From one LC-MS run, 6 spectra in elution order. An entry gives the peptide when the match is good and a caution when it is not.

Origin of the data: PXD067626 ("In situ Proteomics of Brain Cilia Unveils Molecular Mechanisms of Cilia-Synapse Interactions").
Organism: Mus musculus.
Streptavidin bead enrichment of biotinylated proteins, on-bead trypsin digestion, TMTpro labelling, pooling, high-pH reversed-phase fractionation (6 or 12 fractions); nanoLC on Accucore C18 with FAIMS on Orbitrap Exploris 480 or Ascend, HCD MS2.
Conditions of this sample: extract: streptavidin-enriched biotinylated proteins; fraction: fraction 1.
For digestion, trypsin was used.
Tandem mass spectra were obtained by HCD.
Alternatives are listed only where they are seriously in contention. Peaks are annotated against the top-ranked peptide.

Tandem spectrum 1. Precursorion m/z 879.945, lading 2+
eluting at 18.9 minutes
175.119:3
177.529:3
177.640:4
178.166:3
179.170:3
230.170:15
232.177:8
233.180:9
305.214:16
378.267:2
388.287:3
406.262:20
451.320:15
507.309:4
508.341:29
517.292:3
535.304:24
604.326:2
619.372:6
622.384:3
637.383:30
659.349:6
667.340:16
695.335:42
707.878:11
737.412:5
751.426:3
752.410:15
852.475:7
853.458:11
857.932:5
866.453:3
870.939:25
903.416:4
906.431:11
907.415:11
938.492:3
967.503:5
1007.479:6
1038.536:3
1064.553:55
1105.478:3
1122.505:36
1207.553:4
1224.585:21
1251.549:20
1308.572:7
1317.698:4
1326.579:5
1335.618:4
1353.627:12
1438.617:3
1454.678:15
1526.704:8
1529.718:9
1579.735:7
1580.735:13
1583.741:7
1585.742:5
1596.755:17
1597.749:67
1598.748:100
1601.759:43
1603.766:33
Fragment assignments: 451.32 y1, 508.34 y2, 637.38 y3, 752.41 y4, 853.46 y5, 967.50 y6, 1064.55 y7, 1224.59 y8, 1353.63 y9, 406.26 b1, 535.30 b2, 695.34 b3, 906.43 b5, 1007.48 b6, 1122.51 b7, 1251.55 b8, 1308.57 b9, 619.37 y3-H2O, 1207.55 y8-NH3, 1335.62 y9-H2O, 517.29 b2-H2O, 1105.48 b7-NH3, 378.27 a1, 507.31 a2, 667.34 a3, 870.94 parent-H2O(2+), 305.21 intact tag
Putative peptide: (+304.21)-TEC(+57.02)PNTN(+0.98)EGK(+304.21), secure
Molecular formula: C60[13C]14H121N15[15N]4O27S
Backbone bonds with an ion: 9 of 9
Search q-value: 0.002
Species: Mus musculus

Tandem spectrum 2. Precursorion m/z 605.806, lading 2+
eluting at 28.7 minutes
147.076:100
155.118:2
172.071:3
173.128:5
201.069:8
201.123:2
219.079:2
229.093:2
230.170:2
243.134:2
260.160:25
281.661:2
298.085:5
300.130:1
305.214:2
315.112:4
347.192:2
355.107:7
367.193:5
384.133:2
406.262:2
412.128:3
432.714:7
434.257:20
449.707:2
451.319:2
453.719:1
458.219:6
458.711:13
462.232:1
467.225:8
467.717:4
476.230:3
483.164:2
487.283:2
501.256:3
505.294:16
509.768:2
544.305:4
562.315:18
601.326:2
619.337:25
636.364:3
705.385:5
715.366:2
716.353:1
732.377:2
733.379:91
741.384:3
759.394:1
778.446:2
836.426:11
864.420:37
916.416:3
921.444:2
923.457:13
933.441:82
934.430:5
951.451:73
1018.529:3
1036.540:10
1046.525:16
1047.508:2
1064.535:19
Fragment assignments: 147.08 y1, 260.16 y2, 347.19 y3, 434.26 b1, 505.29 b2, 562.32 b3, 619.34 b4, 733.38 b5, 864.42 b6, 951.45 b7, 1064.54 b8, 243.13 y2-NH3, 487.28 b2-H2O, 544.31 b3-H2O, 601.33 b4-H2O, 715.37 b5-H2O, 716.35 b5-NH3, 933.44 b7-H2O, 934.43 b7-NH3, 1046.53 b8-H2O, 1047.51 b8-NH3, 406.26 a1, 705.39 a5, 836.43 a6, 923.46 a7, 1036.54 a8, 172.07 internal-GN, 173.13 internal-SI-CO, 201.07 internal-MS-H2O, 201.12 internal-SI, 219.08 internal-MS, 229.09 internal-GGN, 300.13 internal-AGGN, 305.21 intact tag
Putative peptide: (+304.21)-EAGGNMSIQ, secure
Molecular formula: C43[13C]7H84N12[15N]2O18S
Backbone bonds with an ion: 8 of 8
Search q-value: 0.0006
Species: Mus musculus

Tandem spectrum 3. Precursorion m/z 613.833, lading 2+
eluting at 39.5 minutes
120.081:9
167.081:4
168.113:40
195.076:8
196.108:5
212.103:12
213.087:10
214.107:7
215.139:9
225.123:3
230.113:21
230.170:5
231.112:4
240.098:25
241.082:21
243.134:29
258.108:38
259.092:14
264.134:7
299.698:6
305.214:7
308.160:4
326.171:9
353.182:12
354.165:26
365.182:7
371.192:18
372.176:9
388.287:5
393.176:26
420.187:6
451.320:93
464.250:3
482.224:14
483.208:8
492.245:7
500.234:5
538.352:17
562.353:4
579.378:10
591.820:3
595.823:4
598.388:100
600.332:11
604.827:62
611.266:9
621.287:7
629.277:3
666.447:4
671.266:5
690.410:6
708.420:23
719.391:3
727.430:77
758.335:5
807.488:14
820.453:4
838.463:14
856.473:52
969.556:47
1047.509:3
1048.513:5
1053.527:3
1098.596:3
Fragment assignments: 451.32 y1, 598.39 y2, 727.43 y3, 856.47 y4, 969.56 y5, 1098.60 y6, 258.11 b2, 371.19 b3, 500.23 b4, 629.28 b5, 838.46 y4-H2O, 240.10 b2-H2O, 241.08 b2-NH3, 353.18 b3-H2O, 354.17 b3-NH3, 482.22 b4-H2O, 483.21 b4-NH3, 611.27 b5-H2O, 758.34 b6-H2O, 230.11 a2, 604.83 parent-H2O(2+), 215.14 internal-EL-CO, 225.12 internal-EL-H2O, 243.13 internal-EL, 259.09 internal-EE, 372.18 internal-ELE, 120.08 imm F, 305.21 intact tag
Putative peptide: QELEEFK(+304.21), secure
Molecular formula: C49[13C]7H88N10[15N]2O18
Backbone bonds with an ion: 6 of 6
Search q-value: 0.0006
Species: Mus musculus

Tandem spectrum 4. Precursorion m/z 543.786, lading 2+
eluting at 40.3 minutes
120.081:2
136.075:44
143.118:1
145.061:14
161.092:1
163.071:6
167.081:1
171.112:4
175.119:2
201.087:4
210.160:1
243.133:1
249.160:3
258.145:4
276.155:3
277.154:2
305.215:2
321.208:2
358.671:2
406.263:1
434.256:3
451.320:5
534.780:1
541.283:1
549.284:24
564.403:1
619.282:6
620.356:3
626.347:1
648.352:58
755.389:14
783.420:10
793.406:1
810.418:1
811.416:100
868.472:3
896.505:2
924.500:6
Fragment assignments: 163.07 y2, 276.16 y3, 434.26 b1, 549.28 b2, 648.35 b3, 811.42 b4, 924.50 b5, 145.06 y2-H2O, 258.15 y3-H2O, 793.41 b4-H2O, 406.26 a1, 620.36 a3, 783.42 a4, 896.51 a5, 534.78 parent-H2O(2+), 143.12 internal-IG-CO, 171.11 internal-IG, 249.16 internal-YI-CO, 277.15 internal-YI, 136.08 imm Y, 305.22 intact tag
Putative peptide: (+304.21)-EDVYIGS, probable
Molecular formula: C42[13C]7H76N8[15N]2O17
Backbone bonds with an ion: 5 of 6
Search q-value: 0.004
Species: Mus musculus

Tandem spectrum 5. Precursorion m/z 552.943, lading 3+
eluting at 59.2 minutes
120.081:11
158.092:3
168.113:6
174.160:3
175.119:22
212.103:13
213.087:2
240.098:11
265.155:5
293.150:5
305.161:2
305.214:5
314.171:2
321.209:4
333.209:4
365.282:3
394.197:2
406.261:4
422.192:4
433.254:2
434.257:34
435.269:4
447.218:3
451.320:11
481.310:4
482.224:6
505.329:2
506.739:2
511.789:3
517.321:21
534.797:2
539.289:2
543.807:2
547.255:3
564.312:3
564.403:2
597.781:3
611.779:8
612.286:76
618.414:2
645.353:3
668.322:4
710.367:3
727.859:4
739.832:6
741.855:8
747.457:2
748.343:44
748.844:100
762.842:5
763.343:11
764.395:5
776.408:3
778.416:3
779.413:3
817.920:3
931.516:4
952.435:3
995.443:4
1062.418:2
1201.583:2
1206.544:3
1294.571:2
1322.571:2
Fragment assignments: 175.12 y1, 435.27 y3, 564.31 y4, 764.40 y6, 506.74 y8(2+), 612.29 y10(2+), 434.26 b1, 645.35 b3, 158.09 y1-NH3, 305.16 y2-NH3, 995.44 y8-NH3, 1206.54 y10-NH3, 406.26 a1, 120.08 imm F, 305.21 intact tag
Putative peptide: (+304.21)-EPNPEAEELFR plus a sodium ion in place of a proton (+21.982 Da), site not determined, probable
Species: Mus musculus

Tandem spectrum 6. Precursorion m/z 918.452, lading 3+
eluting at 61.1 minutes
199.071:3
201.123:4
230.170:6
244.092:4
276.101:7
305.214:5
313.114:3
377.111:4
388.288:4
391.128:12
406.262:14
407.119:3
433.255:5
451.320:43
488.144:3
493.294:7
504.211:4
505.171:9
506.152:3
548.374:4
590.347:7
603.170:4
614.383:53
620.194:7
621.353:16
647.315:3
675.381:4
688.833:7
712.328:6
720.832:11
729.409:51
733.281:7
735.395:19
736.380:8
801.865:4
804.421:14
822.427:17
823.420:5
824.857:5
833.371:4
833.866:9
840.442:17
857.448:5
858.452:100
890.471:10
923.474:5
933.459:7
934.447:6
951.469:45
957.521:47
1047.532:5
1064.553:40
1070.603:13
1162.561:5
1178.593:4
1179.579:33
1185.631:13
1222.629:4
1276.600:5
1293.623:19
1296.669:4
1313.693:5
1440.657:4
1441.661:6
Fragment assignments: 451.32 y1, 614.38 y2, 729.41 y3, 858.45 y4, 957.52 y5, 1070.60 y6, 1185.63 y7, 1313.69 y8, 406.26 b1, 493.29 b2, 621.35 b3, 735.40 b4, 822.43 b5, 951.47 b6, 1064.55 b7, 1179.58 b8, 1293.62 b9, 1440.66 b10, 840.44 y4-H2O, 1296.67 y8-NH3, 804.42 b5-H2O, 933.46 b6-H2O, 934.45 b6-NH3, 1047.53 b7-NH3, 1162.56 b8-NH3, 1276.60 b9-NH3, 923.47 a6, 244.09 internal-QD, 276.10 internal-M(+15.99)Q, 377.11 internal-N(+0.98)NM(+15.99), 391.13 internal-M(+15.99)QD, 504.21 internal-M(+15.99)QDL, 505.17 internal-N(+0.98)NM(+15.99)Q, 305.21 intact tag, 1441.66 b10 iso1
Putative peptide: (+304.21)-TSQNSELN(+0.98)NM(+15.99)QDLVEDYK(+304.21), favoured; or (+304.21)-TSQNSELNN(+0.98)M(+15.99)QDLVEDYK(+304.21), outside chance
Positional isomers that this scan does not fully resolve.
Species: Homo sapiens